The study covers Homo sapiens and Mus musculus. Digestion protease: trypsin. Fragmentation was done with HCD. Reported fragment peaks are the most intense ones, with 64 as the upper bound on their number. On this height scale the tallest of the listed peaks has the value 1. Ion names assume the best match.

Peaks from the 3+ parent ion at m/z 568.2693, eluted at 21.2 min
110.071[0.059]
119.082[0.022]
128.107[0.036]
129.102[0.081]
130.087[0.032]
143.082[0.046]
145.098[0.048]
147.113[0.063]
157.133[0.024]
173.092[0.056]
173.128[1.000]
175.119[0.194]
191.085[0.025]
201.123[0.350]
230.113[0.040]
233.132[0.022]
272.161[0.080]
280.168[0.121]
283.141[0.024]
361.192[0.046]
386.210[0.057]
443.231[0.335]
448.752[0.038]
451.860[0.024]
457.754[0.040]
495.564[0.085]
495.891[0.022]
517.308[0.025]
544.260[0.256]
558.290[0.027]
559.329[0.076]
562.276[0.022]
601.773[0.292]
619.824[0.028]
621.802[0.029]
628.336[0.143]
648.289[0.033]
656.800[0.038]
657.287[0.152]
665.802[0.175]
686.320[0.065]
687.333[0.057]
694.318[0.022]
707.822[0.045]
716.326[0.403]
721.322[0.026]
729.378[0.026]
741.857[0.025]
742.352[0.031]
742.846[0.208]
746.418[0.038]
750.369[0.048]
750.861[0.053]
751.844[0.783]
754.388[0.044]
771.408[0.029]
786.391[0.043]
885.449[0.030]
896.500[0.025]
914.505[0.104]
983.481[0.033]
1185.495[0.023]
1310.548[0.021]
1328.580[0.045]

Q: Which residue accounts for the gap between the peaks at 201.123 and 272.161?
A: It works out to 71.038, which fits alanine (A) (residue mass 71.037).

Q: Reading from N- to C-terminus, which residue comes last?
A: R, that is, arginine.

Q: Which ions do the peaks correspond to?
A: {"175.119": "y1+ +R", "559.329": "y4+ +LRD", "280.168": "y4++", "771.408": "y6+ +PD", "386.210": "y6++", "885.449": "y7+ +N", "443.231": "y7++", "544.260": "y9++ +SD", "601.773": "y10++ +D", "665.802": "y11++ +Q", "716.326": "y12++ +T", "751.844": "y13++ +A", "201.123": "b2+ +SL", "272.161": "b3+ +A", "754.388": "y6-NH3+", "1185.495": "y10-NH3+", "656.800": "y11-H2O++", "657.287": "y11-NH3++", "707.822": "y12-NH3++", "742.846": "y13-H2O++", "173.128": "a2+", "562.276": "p-H2O+++", "145.098": "AT-CO internal", "173.092": "AT internal", "230.113": "TQ internal"}

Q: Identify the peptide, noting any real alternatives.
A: SLATQDSDNPDLRDR
Match probability: 99%
Also possible: none in contention

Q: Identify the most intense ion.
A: m/z 173.128 is labelled a2+, which refers to the first 2 residues (SL), charge 1+, minus CO.

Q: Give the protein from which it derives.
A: AP-1 complex subunit beta-1 (AP1B1, Q10567, Homo sapiens), residues 508 to 522 (not unique: other genes encoding it, 3).

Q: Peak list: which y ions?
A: y1, y4, y6, y7, y9, y10, y11, y12 and y13.